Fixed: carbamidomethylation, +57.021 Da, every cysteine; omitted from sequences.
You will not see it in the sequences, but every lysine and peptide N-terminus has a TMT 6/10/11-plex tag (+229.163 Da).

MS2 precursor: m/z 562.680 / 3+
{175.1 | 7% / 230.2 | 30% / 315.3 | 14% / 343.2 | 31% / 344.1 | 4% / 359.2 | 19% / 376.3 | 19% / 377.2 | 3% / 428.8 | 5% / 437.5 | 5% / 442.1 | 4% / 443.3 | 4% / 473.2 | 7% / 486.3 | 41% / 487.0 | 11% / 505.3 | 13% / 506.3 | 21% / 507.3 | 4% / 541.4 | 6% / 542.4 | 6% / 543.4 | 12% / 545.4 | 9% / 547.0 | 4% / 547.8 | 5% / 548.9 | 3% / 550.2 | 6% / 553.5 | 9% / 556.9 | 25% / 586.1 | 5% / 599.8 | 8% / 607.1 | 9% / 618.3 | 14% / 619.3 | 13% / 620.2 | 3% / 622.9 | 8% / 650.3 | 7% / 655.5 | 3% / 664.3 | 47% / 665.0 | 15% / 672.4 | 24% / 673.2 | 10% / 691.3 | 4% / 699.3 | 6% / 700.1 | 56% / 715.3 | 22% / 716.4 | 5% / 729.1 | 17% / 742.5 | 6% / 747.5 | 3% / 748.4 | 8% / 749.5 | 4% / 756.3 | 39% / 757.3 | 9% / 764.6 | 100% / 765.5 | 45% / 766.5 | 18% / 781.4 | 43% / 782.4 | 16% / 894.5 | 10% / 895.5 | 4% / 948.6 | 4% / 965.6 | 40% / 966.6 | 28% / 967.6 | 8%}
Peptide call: IVGKDNLEALR, 99%
Modified residues: only the fixed ones | Matched intensity: 37% | Backbone bonds with an ion: 9 of 10 | Source protein: Microsomal triglyceride transfer protein large subunit (Mttp, D4A1W8) | Protein positions: 110-120 | Order taken from the database: G3-K4
Annotated peaks: 175.1 -> y(1), 315.3 -> a(1), 343.2 -> b(1), 359.2 -> y(3), 428.8 -> b(4)++, 442.1 -> b(2), 486.3 -> b(5)++, 543.4 -> b(6)++, 556.9 -> p-H2O+++, 599.8 -> b(7)++, 622.9 -> y(9)++, 664.3 -> b(8)++, 672.4 -> y(10)++, 700.1 -> b(9)++, 715.3 -> y(6), 716.4 -> y(6) 13C, 756.3 -> b(10)++

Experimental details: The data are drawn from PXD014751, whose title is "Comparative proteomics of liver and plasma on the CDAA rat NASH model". Source organism: Rattus norvegicus. Sample details: strain: Han Wistar (RjHan:WI); time: 12 weeks on diet; diet: CDAA and CSAA animals mixed in one TMT plex. Digest: trypsin. The peptide ions were fragmented by CID; the mass spectrometer was Orbitrap Fusion Lumos. Fragment m/z values are accurate only to about 0.5.